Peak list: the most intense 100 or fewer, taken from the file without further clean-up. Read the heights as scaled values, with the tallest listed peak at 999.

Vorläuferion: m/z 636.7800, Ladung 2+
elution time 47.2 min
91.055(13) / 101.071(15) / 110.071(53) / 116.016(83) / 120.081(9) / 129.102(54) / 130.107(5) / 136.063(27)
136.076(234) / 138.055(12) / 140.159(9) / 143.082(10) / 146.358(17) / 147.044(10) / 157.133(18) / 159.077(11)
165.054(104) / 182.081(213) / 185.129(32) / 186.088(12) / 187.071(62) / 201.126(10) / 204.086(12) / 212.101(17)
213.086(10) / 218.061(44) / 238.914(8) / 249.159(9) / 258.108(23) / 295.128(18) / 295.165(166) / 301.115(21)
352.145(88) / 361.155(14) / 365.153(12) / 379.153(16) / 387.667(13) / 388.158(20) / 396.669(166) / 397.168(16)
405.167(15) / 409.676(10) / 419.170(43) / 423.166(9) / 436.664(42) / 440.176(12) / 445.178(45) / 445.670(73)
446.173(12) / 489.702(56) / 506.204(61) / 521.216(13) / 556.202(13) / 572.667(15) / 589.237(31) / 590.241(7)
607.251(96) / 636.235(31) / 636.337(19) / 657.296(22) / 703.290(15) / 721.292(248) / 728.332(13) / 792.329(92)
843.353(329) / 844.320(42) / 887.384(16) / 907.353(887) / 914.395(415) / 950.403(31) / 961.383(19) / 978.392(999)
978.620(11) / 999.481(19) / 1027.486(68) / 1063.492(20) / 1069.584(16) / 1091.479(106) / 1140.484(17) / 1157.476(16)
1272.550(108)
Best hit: RM[Oxidation]DSTNADALY
Chance of being right: 99%
Formula: C51H81N15O21S | Monoisotopic mass: 1271.5452 Da | Mass error: +0.2 ppm | Share of listed intensity explained: 83% | Bonds covered: 8 of 10 | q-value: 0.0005 | From protein: DnaJ homolog subfamily C member 7 (DNAJC7, Q99615) | Residues: 204-214 | Organism: Homo sapiens
Ions assigned: 182.081 y_1; 295.165 y_2; 419.170 b_3; 506.204 b_4; 607.251 b_5; 721.292 b_6; 792.329 b_7; 396.669 b_7(2+); 907.353 b_8; 978.392 b_9; 489.702 b_9(2+); 1091.479 b_10; 589.237 b_5-H2O; 657.296 b_6-CH4SO; 352.145 b_6-H2O(2+); 728.332 b_7-CH4SO; 387.667 b_7-H2O(2+); 388.158 b_7-NH3(2+); 843.353 b_8-CH4SO; 445.178 b_8-H2O(2+); 445.670 b_8-NH3(2+); 914.395 b_9-CH4SO; 1027.486 b_10-CH4SO; 950.403 a_9; 1272.550 parent; 157.133 int(AL-CO); 159.077 int(AD-CO); 185.129 int(AL); 186.088 int(NA); 187.071 int(AD); 258.108 int(ADA); 301.115 int(NAD); 136.076 immonium Y; 397.168 b_7(2+) 13C; 446.173 b_8-NH3(2+) 13C; 590.241 b_5-H2O 13C

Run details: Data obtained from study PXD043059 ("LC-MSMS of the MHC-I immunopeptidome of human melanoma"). The sample was taken from Homo sapiens. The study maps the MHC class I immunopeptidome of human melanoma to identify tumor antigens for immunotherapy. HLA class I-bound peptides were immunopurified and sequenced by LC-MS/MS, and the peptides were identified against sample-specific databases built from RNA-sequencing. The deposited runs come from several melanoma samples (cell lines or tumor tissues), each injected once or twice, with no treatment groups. The sample: extract: MHC class I immunoprecipitated peptides. The experiment did not involve protease digestion of the sample. Mass spectrometer: orbitrap.